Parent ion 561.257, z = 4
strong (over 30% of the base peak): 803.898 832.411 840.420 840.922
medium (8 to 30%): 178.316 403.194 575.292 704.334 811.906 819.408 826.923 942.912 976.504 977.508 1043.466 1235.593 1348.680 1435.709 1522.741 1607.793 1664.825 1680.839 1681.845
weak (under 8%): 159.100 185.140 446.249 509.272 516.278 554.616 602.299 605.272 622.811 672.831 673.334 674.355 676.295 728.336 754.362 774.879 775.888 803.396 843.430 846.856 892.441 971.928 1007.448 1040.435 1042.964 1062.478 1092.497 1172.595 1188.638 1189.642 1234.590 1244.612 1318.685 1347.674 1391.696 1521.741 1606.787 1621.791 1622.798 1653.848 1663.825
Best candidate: VNQDMC[+57.0215]M[+15.9949]KVPDDPEHLAAR, 0.80; VNQDM[+15.9949]C[+57.0215]MKVPDDPEHLAAR, 0.10
Too few site-determining ions to place the modification firmly.
Source protein: Lambda-crystallin homolog (CRYL1, Q9Y2S2) | Organism: Homo sapiens
Matched peaks for the leading candidate: 159.10 (z1) | 602.30 (z11(2+)) | 605.27 (c5) | 674.36 (y12(2+)) | 676.30 (c11(2+)) | 846.86 (c14(2+)) | 892.44 (z8) | 942.91 (z16(2+)) | 971.93 (c16(2+)) | 1040.44 (c8) | 1042.96 (c18(2+)) | 1043.47 (c18(2+) iso1)

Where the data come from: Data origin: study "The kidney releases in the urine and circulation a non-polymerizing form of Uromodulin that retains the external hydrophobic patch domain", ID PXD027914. Sample from Homo sapiens. Experimental condition: method: Orbitrap Fusion Lumos, trypsin digest, EThcD. The protease here was trypsin. Spectra were acquired by EThcD fragmentation.